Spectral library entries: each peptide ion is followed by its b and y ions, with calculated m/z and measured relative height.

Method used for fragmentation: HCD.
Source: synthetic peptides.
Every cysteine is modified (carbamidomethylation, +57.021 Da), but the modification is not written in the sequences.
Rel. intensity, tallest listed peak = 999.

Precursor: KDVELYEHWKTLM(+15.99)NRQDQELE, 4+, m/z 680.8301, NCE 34
(148.060, 999) [y1]
(244.129, 130) [b2]
(261.145, 375) [y2]
(343.198, 88) [b3]
(472.240, 44) [b4]
(507.748, 83) [b8 2+]
(585.324, 75) [b5]
(600.788, 45) [b9 2+]
(664.835, 80) [b10 2+]
(715.359, 42) [b11 2+]
(735.025, 180) [b17 3+]
(748.388, 82) [b6]
(777.711, 180) [b18 3+]
(793.374, 25) [y18 3+]
(820.725, 231) [b19 3+]
(858.420, 26) [b20 3+]
(877.430, 60) [b7]
(1014.489, 88) [b8]
(1102.034, 37) [b17 2+]

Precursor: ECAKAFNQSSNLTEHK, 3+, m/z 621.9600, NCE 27
(147.113, 136) [y1]
(245.110, 52) [b4 2+]
(284.172, 313) [y2]
(290.081, 223) [b2]
(314.177, 44) [y5 2+]
(361.118, 51) [b3]
(371.198, 77) [y6 2+]
(411.184, 50) [b7 2+]
(413.214, 103) [y3]
(414.714, 165) [y7 2+]
(458.230, 161) [y8 2+]
(475.213, 129) [b8 2+]
(489.213, 16) [b4]
(514.262, 525) [y4]
(518.729, 76) [b9 2+]
(522.259, 93) [y9 2+]
(560.250, 46) [b5]
(579.281, 185) [y10 2+]
(619.267, 44) [b11 2+]
(627.346, 283) [y5]
(652.815, 80) [y11 2+]
(675.809, 61) [b12 2+]
(688.334, 212) [y12 2+]
(707.318, 82) [b6]
(741.389, 497) [y6]
(752.381, 175) [y13 2+]
(787.900, 775) [y14 2+]
(790.854, 17) [b14 2+]
(821.361, 143) [b7]
(828.421, 999) [y7]
(859.384, 86) [b15 2+]
(867.915, 130) [y15 2+]
(915.453, 823) [y8]
(949.420, 63) [b8]
(1036.452, 23) [b9]
(1043.512, 67) [y9]
(1123.484, 17) [b10]
(1157.555, 19) [y10]
(1237.527, 21) [b11]
(1580.701, 17) [b14]

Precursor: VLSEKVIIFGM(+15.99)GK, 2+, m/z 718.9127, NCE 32
(147.113, 125) [y1]
(204.134, 334) [y2]
(213.160, 685) [b2]
(300.192, 223) [b3]
(351.170, 133) [y3]
(408.191, 391) [y4]
(429.234, 191) [b4]
(504.799, 175) [y9 2+]
(555.260, 706) [y5]
(557.329, 427) [b5]
(569.320, 34) [y10 2+]
(612.836, 562) [y11 2+]
(656.398, 518) [b6]
(668.344, 679) [y6]
(669.378, 435) [y12 2+]
(769.482, 317) [b7]
(781.428, 999) [y7]
(880.496, 766) [y8]
(882.566, 152) [b8]
(1008.591, 294) [y9]
(1029.634, 83) [b9]
(1086.656, 32) [b10]
(1137.634, 122) [y10]
(1224.666, 490) [y11]

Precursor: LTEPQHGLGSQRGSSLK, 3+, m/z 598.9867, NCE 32
(147.113, 101) [y1]
(215.139, 136) [b2]
(260.197, 12) [y2]
(344.182, 14) [b3]
(347.229, 9) [y3]
(431.741, 3) [y8 2+]
(460.251, 24) [y9 2+]
(491.282, 17) [y5]
(516.793, 10) [y10 2+]
(545.304, 130) [y11 2+]
(569.293, 5) [b5]
(613.834, 303) [y12 2+]
(647.383, 3) [y6]
(677.863, 59) [y13 2+]
(706.352, 10) [b6]
(724.866, 4) [b14 2+]
(726.389, 999) [y14 2+]
(763.373, 5) [b7]
(768.382, 51) [b15 2+]
(790.911, 194) [y15 2+]
(824.924, 50) [b16 2+]
(841.434, 186) [y16 2+]
(862.474, 11) [y8]
(919.496, 55) [y9]
(1032.580, 17) [y10]
(1089.601, 72) [y11]
(1226.660, 39) [y12]

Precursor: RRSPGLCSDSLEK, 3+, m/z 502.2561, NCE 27
(147.113, 259) [y1]
(157.108, 6) [b2 2+]
(200.624, 31) [b3 2+]
(276.155, 80) [y2]
(277.662, 6) [b5 2+]
(334.204, 10) [b6 2+]
(339.669, 5) [y6 2+]
(389.239, 14) [y3]
(414.219, 8) [b7 2+]
(419.684, 20) [y7 2+]
(457.735, 10) [b8 2+]
(476.271, 155) [y4]
(515.248, 591) [b9 2+]
(553.263, 12) [y10 2+]
(558.764, 270) [b10 2+]
(591.298, 11) [y5]
(615.306, 430) [b11 2+]
(678.330, 29) [y6]
(679.828, 999) [b12 2+]
(838.361, 28) [y7]
(1105.519, 13) [y10]

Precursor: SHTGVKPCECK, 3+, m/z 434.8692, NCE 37
(147.113, 262) [y1]
(225.098, 999) [b2]
(307.143, 435) [y2]
(326.146, 104) [b3]
(347.138, 171) [y5 2+]
(383.167, 64) [b4]
(411.186, 57) [y6 2+]
(436.186, 88) [y3]
(482.236, 35) [b5]
(489.231, 35) [y8 2+]
(539.755, 30) [y9 2+]
(596.217, 270) [y4]
(693.269, 698) [y5]
(821.364, 117) [y6]

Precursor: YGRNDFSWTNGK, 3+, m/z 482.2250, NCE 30
(147.113, 231) [y1]
(204.134, 279) [y2]
(221.092, 25) [b2]
(246.122, 159) [b4 2+]
(303.635, 406) [b5 2+]
(318.177, 375) [y3]
(377.193, 21) [b3]
(419.225, 999) [y4]
(420.685, 43) [b7 2+]
(491.236, 76) [b4]
(605.304, 699) [y5]
(606.263, 956) [b5]
(641.302, 408) [y11 2+]
(692.336, 790) [y6]
(753.331, 359) [b6]
(839.405, 30) [y7]
(840.363, 279) [b7]